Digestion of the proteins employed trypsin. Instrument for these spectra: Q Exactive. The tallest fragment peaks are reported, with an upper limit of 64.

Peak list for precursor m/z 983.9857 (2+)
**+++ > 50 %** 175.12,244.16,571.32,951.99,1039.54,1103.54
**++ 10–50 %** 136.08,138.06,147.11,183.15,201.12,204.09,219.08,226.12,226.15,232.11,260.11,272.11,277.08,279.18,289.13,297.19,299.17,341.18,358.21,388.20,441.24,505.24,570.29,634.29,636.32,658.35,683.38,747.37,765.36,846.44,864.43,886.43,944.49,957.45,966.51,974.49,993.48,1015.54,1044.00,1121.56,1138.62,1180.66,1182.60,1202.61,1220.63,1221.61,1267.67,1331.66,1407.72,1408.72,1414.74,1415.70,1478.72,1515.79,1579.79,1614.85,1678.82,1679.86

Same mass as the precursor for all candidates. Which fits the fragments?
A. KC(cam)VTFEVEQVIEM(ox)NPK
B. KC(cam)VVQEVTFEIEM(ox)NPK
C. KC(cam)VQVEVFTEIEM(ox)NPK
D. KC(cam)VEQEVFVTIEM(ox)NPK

Select A (KC(cam)VTFEVEQVIEM(ox)NPK).

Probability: 0.99
Interpreted peaks: y1 147.11, y2 244.16, y3 358.21, y4 505.24, y5 634.29, y6 747.37, y7 846.44, y8 974.49, y9 1103.54, y10 1202.61, y11 1331.66, y12 1478.72, y13 1579.79, y14 1678.82, b2 289.13, b3 388.20, b5 636.32, b6 765.36, b7 864.43, b8 993.48, y2-H2O 226.15, y3-NH3 341.18, y4-CH4SO 441.24, y5-CH4SO 570.29, y9-CH4SO 1039.54, y10-CH4SO 1138.62, b2-NH3 272.11, b11-H2O++ 658.35, parent-CH4SO++ 951.99, internal-VT 201.12, internal-C(cam)V-CO 232.11, internal-C(cam)V 260.11